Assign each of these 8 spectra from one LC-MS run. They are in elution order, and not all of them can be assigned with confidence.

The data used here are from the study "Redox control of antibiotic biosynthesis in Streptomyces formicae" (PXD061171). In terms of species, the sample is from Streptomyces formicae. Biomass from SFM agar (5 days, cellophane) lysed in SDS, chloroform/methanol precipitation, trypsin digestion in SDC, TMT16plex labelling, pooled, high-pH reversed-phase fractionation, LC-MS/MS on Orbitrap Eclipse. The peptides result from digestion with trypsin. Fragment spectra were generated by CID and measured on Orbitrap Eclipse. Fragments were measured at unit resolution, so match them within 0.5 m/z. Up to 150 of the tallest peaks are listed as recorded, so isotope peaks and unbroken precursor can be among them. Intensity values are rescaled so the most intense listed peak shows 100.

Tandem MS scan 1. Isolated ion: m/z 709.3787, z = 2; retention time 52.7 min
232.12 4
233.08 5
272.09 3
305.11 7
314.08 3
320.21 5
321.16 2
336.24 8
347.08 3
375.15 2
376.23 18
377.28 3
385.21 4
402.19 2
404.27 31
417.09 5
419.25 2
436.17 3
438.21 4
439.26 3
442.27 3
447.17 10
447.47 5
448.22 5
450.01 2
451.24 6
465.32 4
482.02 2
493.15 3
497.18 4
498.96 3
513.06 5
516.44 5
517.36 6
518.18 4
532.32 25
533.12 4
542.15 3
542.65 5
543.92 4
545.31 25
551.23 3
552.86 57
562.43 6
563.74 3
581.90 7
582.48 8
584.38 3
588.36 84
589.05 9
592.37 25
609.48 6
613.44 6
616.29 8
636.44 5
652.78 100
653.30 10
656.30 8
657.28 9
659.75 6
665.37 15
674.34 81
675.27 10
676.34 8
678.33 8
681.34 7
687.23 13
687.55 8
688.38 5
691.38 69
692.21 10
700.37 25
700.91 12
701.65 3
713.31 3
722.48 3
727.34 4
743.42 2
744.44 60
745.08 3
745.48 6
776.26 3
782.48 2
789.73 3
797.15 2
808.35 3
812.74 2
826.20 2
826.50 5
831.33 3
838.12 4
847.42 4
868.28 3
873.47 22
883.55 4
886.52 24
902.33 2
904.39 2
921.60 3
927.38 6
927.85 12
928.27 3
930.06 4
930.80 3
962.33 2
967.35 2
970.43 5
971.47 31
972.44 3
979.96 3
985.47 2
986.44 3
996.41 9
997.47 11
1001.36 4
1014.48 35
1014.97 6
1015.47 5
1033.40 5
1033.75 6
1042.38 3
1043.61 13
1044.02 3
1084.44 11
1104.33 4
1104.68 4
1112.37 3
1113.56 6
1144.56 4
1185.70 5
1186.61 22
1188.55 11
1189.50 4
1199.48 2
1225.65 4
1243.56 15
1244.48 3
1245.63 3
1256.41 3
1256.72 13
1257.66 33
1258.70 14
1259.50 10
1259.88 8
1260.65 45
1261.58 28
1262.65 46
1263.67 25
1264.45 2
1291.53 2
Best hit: unassigned

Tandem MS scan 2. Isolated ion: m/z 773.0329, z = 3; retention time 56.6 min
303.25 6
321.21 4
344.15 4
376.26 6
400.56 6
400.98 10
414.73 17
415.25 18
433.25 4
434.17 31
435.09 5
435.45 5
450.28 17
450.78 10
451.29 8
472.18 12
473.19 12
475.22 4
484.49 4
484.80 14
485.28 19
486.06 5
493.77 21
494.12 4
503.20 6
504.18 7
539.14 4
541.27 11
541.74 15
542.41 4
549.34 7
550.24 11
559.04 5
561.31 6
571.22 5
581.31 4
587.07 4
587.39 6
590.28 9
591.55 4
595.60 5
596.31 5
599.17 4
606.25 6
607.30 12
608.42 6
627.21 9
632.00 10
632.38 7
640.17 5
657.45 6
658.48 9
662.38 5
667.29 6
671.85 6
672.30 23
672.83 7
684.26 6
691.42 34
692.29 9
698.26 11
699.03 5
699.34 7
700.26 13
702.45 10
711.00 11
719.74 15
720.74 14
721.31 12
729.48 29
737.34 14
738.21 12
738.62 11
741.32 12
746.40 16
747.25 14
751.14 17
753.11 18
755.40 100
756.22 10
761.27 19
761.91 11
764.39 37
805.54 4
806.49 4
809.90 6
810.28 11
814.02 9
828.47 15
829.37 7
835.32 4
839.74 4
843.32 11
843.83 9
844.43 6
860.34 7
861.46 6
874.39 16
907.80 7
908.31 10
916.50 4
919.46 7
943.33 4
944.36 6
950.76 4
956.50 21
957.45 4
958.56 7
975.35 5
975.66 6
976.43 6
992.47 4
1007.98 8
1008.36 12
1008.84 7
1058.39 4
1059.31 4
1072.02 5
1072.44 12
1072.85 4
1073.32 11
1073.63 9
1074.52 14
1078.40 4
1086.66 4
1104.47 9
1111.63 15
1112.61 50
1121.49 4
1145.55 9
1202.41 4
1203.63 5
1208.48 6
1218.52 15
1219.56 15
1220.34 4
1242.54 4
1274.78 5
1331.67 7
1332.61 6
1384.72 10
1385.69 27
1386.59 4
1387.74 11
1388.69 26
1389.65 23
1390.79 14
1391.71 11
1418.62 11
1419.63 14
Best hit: no reliable match

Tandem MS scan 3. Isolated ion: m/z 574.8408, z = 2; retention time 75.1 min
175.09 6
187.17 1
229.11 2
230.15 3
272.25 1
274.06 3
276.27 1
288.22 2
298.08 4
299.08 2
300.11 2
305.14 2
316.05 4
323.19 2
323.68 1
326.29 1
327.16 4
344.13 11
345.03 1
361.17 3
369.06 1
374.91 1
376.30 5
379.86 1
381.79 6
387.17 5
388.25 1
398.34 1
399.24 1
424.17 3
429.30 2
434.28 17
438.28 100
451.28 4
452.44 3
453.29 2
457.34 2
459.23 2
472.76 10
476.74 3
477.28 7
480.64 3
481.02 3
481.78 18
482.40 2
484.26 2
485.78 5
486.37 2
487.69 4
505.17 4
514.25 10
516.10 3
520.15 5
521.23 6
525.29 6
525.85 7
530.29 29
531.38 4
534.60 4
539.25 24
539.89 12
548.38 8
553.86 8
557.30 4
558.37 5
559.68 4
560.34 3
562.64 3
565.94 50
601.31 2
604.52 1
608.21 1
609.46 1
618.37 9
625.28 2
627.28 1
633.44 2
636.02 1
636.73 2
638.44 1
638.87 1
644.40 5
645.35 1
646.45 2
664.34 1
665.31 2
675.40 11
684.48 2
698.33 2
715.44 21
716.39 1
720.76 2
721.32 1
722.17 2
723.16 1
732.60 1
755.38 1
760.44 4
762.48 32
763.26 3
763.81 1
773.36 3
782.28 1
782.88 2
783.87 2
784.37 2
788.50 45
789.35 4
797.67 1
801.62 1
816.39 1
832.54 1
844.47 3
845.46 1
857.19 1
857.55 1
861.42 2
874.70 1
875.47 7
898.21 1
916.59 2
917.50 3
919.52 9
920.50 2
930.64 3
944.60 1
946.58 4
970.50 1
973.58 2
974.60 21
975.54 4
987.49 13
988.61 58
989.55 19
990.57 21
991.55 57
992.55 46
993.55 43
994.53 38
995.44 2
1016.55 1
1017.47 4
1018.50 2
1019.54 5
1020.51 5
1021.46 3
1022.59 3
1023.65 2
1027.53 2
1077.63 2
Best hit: [+304.2071]-EALGLWR
Confidence: 80%
Alternative assignments: something unlisted 20%
Assignments:
precursor-18^2: 565.94
b5: 788.50
y6: 715.44
b6: 974.60
b1: 434.28
b4: 675.40
y2-17: 344.13
y4-17: 514.25
b3: 618.37
a2: 477.28
y1: 175.09
y5: 644.40
b6 isotope: 975.54
b5 isotope: 789.35
a6: 946.58
y2: 361.17
y3-17: 457.34
y6 isotope: 716.39
y5 isotope: 645.35

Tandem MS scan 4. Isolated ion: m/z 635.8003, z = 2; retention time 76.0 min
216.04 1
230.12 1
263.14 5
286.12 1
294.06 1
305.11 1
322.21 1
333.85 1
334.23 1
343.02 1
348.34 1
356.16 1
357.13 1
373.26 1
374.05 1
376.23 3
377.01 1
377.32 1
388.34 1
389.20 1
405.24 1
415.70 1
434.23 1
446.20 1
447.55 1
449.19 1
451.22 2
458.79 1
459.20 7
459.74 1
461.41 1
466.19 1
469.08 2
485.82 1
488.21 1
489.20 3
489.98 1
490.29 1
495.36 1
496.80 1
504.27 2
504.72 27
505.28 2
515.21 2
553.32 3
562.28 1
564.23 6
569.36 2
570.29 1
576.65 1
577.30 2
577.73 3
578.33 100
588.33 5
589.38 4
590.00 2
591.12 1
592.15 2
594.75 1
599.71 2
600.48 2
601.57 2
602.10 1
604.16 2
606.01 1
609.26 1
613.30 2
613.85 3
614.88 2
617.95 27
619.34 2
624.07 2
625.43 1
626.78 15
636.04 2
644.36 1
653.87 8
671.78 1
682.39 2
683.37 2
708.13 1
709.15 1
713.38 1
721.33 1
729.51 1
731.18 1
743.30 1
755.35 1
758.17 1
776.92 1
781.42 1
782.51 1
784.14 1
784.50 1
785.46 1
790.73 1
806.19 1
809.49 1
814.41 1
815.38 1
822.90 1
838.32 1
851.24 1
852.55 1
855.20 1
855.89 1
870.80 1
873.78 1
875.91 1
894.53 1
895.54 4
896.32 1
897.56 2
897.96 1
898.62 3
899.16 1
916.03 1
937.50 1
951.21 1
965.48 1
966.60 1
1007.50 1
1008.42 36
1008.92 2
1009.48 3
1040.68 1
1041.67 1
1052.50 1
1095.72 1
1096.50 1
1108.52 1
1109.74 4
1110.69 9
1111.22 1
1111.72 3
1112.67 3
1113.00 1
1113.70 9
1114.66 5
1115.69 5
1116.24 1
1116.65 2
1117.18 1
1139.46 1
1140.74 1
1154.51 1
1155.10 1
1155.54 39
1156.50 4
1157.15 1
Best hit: no peptide assigned

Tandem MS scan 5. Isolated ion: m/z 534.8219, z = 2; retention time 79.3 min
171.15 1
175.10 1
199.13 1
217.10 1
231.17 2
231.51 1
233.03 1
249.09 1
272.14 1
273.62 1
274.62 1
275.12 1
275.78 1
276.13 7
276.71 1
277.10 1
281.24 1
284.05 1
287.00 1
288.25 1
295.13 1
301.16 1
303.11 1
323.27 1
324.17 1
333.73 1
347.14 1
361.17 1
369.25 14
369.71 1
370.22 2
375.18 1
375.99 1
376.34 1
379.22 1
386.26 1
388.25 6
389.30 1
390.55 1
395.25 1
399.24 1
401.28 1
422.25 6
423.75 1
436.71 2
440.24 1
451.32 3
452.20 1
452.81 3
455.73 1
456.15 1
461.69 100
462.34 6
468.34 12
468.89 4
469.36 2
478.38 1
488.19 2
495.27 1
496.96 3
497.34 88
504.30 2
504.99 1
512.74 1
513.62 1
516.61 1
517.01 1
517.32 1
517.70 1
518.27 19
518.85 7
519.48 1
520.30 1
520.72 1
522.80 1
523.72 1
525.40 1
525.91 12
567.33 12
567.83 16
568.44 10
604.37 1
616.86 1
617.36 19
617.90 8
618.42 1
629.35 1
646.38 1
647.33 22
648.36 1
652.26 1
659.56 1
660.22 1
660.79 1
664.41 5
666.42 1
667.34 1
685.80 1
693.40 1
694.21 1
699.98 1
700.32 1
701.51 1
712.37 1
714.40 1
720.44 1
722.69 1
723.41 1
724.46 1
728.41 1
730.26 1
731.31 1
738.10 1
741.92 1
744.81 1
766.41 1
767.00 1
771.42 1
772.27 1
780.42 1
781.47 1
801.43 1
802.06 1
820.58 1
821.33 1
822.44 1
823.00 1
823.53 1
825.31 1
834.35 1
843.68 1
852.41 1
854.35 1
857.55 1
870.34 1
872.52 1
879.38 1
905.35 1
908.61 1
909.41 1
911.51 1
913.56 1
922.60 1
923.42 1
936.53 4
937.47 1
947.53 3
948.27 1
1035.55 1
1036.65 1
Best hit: no confident match

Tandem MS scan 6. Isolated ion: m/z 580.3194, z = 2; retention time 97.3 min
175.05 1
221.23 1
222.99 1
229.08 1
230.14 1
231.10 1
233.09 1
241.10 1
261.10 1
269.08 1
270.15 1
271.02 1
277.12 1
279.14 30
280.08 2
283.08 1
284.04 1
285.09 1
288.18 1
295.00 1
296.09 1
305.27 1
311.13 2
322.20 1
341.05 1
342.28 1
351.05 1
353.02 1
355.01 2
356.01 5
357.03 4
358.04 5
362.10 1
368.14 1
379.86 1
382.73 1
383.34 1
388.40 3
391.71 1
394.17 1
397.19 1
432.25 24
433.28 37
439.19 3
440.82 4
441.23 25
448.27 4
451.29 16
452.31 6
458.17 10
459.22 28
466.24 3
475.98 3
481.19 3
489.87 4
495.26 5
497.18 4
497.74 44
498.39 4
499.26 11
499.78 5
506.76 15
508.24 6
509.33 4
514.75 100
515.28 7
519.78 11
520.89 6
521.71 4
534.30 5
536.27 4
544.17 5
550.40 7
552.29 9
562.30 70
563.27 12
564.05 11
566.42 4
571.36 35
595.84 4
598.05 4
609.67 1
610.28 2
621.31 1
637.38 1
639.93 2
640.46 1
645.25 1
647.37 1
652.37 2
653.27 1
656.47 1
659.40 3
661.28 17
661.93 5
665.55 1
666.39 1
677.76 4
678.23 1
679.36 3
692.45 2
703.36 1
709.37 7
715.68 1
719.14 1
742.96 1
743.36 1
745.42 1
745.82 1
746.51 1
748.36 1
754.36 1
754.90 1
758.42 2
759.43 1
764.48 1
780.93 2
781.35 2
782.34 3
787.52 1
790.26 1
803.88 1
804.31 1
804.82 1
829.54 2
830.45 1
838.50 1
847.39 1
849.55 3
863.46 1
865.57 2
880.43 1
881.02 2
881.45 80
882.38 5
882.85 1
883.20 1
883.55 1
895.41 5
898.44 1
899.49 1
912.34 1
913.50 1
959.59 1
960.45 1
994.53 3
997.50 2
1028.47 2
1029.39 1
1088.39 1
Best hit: unassigned

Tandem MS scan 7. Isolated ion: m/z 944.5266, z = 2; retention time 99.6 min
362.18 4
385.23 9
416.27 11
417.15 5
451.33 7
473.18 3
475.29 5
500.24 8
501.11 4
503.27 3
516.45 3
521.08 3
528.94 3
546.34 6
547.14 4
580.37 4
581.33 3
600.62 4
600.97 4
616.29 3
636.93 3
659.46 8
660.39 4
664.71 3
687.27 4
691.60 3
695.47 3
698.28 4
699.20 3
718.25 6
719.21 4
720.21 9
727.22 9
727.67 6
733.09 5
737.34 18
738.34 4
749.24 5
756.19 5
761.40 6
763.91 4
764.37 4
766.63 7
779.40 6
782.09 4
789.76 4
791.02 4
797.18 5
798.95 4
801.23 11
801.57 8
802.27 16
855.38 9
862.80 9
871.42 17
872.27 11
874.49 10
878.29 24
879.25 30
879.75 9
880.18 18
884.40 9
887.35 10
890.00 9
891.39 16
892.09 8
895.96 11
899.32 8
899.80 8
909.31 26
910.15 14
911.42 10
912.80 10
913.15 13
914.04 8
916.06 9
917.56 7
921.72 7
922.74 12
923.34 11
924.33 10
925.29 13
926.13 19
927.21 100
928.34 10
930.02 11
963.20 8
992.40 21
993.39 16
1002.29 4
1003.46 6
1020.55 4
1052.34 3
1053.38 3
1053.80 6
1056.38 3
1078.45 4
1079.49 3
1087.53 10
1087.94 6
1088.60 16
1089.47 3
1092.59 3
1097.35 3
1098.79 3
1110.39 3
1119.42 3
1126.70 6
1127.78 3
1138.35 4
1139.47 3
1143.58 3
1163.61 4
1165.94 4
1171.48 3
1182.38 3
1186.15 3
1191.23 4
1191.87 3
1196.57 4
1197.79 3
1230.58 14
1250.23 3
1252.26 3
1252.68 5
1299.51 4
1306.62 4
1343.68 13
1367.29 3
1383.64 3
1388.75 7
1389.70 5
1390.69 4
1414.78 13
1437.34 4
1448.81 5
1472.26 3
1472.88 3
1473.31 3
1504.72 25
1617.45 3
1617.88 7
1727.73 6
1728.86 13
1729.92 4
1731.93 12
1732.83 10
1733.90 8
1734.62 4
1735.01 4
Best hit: [+304.2071]-GIAITLVDWDDIPR
Confidence: 45%
Alternative assignments: something unlisted 55%
Assignments:
y6: 801.23
b8: 1087.53
b6-18: 855.38
y3: 385.23
y4: 500.24
y7-17: 899.32
b4: 659.46
b10: 1388.75
b3: 546.34
b10 isotope: 1389.70
b2: 475.29
b4 isotope: 660.39
b1: 362.18

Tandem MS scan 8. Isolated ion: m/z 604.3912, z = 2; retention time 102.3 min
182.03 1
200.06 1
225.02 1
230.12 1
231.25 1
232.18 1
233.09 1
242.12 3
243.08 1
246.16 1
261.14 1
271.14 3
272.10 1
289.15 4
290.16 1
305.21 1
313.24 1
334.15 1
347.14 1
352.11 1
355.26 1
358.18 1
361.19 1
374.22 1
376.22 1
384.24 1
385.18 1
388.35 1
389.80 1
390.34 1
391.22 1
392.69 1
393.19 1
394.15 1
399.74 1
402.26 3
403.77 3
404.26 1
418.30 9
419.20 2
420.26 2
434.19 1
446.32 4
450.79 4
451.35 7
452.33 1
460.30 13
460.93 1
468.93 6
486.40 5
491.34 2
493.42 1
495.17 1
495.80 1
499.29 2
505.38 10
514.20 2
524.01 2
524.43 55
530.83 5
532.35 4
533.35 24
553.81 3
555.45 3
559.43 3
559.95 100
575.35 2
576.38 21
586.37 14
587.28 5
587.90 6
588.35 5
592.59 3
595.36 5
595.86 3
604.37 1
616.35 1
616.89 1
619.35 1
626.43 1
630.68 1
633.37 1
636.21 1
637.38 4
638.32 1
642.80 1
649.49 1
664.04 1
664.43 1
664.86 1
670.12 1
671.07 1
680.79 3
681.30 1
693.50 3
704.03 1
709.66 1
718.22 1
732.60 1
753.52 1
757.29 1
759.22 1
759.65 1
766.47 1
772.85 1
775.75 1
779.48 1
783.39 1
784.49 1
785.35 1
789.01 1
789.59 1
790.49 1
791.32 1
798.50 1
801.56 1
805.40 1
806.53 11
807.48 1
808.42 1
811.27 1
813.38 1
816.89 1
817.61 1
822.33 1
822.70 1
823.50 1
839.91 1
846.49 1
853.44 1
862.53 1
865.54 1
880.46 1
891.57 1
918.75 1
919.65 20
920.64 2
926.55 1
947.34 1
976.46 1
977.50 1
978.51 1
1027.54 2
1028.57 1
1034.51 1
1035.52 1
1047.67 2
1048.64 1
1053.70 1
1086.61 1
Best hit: unidentified